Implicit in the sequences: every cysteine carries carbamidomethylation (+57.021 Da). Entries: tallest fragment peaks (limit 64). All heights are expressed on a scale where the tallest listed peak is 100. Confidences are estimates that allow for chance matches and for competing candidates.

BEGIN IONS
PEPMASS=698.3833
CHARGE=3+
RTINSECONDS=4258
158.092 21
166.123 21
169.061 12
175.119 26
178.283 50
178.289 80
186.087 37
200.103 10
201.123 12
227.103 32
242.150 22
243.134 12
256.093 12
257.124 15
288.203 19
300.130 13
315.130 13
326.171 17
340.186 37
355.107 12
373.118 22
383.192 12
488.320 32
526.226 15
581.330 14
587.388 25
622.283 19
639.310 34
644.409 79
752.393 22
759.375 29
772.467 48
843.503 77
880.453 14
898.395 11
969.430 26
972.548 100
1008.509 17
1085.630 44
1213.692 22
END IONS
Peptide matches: {"NANPEILQQLEAQGVSILR": "99%"}
Share of listed intensity explained: 73%
Source protein: HTH-type transcriptional regulator UlaR (ulaR, P0A9W2)
Location: 232-250
Precursor neutral mass: 2092.128 Da
Fragment annotation:
- y1 +R, 175.119
- y2 +L, 288.203
- y4 +SI, 488.320
- y5 +V, 587.388
- y6 +G, 644.409
- y7 +Q, 772.467
- y8 +A, 843.503
- y9 +E, 972.548
- y10 +L, 1085.630
- y11 +Q, 1213.692
- b2 +NA, 186.087
- b3 +N, 300.130
- b5 +PE, 526.226
- b6 +I, 639.310
- b7 +L, 752.393
- b8 +Q, 880.453
- b9 +Q, 1008.509
- b2-NH3, 169.061
- b6-NH3, 622.283
- a2, 158.092
- internal-AQ, 200.103
- internal-SI, 201.123
- internal-PE, 227.103
- internal-LQ, 242.150
- internal-EI, 243.134
- internal-QQ, 257.124
- internal-PEI, 340.186
- internal-PEILQ, 581.330

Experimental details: This sample is of Escherichia coli origin. Experimental condition: run type: fraction series; strain: K12; material: affinity pull-down eluate from cell lysate; genotype: SPA-tagged nusG; treatment: anti-FLAG pull-down, bait NusG; extract: sulfo-SDA crosslinked tryptic peptides, peptide size exclusion fraction; fraction: SEC fraction 08. Protein digestion was performed with trypsin. MS used: Orbitrap Fusion Lumos.